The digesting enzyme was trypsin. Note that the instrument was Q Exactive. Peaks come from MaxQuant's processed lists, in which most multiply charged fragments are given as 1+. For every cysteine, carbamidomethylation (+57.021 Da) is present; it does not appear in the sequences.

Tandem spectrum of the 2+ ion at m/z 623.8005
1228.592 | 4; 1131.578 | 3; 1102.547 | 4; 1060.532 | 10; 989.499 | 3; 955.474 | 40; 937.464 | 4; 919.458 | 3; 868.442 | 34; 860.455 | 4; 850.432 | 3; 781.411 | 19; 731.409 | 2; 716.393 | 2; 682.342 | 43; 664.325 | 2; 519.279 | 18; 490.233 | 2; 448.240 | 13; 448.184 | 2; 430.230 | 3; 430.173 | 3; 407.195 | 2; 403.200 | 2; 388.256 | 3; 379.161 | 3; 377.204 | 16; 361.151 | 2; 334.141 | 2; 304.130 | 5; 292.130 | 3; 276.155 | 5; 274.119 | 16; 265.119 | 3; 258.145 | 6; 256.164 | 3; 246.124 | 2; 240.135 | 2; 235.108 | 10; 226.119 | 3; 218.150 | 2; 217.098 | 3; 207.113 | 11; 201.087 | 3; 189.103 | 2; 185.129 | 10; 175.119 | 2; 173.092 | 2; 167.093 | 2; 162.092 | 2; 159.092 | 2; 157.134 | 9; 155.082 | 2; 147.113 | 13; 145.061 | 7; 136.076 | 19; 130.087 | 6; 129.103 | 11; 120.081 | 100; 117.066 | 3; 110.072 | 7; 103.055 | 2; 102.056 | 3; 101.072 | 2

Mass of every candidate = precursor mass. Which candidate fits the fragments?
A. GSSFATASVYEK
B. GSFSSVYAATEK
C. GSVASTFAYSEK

It's B: GSFSSVYAATEK. Matched b and y ions per candidate: 6 for A, 13 for B and 4 for C.

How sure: very strong
Peak labels: [(102.056, "immonium E"), (117.066, "a2"), (120.081, "immonium F"), (129.103, "y1-H2O"), (130.087, "y1-NH3"), (136.076, "immonium Y"), (145.061, "b2"), (147.113, "y1"), (155.082, "internal-AT-H2O"), (173.092, "internal-AT"), (207.113, "internal-SF-CO"), (217.098, "internal-SF-H2O"), (235.108, "internal-SF"), (258.145, "y2-H2O"), (274.119, "b3-H2O"), (276.155, "y2"), (292.130, "b3"), (361.151, "b4-H2O"), (377.204, "y3"), (379.161, "b4"), (407.195, "internal-YAAT"), (430.230, "y4-H2O"), (448.184, "b5-H2O"), (448.240, "y4"), (519.279, "y5"), (664.325, "y6-H2O"), (682.342, "y6"), (781.411, "y7"), (850.432, "y8-H2O"), (868.442, "y8"), (937.464, "y9-H2O"), (955.474, "y9"), (1102.547, "y10")]